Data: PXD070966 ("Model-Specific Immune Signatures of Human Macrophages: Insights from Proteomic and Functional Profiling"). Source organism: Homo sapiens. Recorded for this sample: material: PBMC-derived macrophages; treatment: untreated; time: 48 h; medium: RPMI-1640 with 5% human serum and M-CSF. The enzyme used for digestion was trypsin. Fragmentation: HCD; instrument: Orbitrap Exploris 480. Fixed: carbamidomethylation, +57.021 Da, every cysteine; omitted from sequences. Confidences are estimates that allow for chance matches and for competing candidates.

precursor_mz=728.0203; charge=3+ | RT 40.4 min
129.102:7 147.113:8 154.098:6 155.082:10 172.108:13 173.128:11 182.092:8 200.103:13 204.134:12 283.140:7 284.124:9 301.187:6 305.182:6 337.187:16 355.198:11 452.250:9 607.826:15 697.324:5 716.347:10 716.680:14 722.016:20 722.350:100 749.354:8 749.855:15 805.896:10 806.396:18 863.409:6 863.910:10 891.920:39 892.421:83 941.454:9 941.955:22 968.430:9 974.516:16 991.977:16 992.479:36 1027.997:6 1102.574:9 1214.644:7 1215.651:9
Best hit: QATVGDINTERP(ox)GM(ox)LDFTGK (confidence 65%)
Neutral mass: 2181.039 Da
Fragment ions: prec-NH3^3 (722.35), y16^2 (891.92), y18^2+i (992.48), prec-H2O^3 (722.02), y14^2+i (806.40), y18^2 (991.98), b2 (200.10), a2 (172.11), y2 (204.13), y14^2 (805.90), y15^2+i (863.91), b3-NH3 (284.12), y4 (452.25), y17^2 (941.45), b2-H2O (182.09), y1 (147.11), y13^2 (749.35), y1-H2O (129.10), b3-H2O (283.14), y15^2 (863.41), y3 (305.18)